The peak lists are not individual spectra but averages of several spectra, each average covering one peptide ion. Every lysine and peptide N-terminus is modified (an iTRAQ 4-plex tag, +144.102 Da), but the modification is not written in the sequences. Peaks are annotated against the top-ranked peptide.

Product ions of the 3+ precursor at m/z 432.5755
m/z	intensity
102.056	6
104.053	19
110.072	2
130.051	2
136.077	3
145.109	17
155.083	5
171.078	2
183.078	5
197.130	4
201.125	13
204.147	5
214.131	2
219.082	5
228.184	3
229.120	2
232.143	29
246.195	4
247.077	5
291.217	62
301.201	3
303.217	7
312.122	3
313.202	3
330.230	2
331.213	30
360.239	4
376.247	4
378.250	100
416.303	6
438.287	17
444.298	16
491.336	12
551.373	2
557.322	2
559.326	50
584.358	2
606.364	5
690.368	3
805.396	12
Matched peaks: 291.217 (y1) | 378.250 (y2) | 491.336 (y3) | 606.364 (y4) | 232.143 (b1) | 331.213 (b2) | 444.298 (b3) | 559.326 (b4) | 690.368 (b5) | 805.396 (b6) | 360.239 (y2-H2O) | 313.202 (b2-H2O) | 204.147 (a1) | 303.217 (a2) | 416.303 (a3) | 201.125 (internal-IS) | 219.082 (internal-DM-CO) | 229.120 (internal-LD) | 247.077 (internal-DM) | 104.053 (imm. M) | 145.109 (tag ion)
Leading candidate: SVLDMDISK, probability 0.99
Monoisotopic mass: 1294.7046 Da
Matched intensity: 85%
Backbone bonds with an ion: 8 of 8
Taxon: Plasmodium falciparum
Order not fixed by the main ion series: none

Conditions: The sample derives from Plasmodium falciparum. Fragmented by HCD.